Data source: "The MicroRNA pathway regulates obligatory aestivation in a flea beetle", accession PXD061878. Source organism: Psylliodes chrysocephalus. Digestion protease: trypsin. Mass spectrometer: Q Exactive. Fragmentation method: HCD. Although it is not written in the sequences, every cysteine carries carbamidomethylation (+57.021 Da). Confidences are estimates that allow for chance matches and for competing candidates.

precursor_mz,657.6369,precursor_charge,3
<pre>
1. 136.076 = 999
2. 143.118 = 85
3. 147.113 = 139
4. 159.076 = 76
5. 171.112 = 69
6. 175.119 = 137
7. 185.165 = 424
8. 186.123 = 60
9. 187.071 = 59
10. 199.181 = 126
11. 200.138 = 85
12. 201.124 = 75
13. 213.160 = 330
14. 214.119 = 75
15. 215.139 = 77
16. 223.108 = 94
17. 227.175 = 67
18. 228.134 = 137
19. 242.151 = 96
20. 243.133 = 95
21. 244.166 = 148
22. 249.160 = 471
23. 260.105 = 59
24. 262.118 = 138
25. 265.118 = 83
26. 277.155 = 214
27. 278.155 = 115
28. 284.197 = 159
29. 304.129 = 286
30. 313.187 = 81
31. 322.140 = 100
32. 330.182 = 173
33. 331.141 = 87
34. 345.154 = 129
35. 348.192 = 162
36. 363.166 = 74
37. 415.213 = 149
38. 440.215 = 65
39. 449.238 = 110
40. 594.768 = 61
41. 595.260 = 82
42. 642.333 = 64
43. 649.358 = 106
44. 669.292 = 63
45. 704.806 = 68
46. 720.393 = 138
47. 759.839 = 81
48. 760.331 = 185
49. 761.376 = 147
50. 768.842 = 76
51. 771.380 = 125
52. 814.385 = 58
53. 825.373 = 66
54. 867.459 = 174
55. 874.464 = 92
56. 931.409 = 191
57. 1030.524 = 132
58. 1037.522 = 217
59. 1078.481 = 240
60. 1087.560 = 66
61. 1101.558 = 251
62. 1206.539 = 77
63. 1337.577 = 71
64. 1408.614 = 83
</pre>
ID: ASYLQAMQFCENIHMK
Match confidence: 99%
Calculated mass: 1969.8849 Da; Precursor error: +2.0 ppm; Cleavages seen: 13 of 15; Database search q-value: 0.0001; Species: Psylliodes chrysocephalus; Neutral mass: 1969.889 Da; Residues the ladder does not order: A1-S2, N12-I13
Explained peaks:
ion	m/z
imm. Y	136.076
y1	147.113
b2	159.076
y2	278.155
b3-H2O	304.129
internal-LQA	313.187
b3	322.140
internal-QAM	331.141
y3	415.213
y9-H2O++	594.768
y9-NH3++	595.260
y5	642.333
y10++	669.292
y11++	704.806
y12-H2O++	759.839
y12-NH3++	760.331
y12++	768.842
y6	771.380
y13++	825.373
y7	931.409
y8	1078.481
y9	1206.539
y10	1337.577
y11	1408.614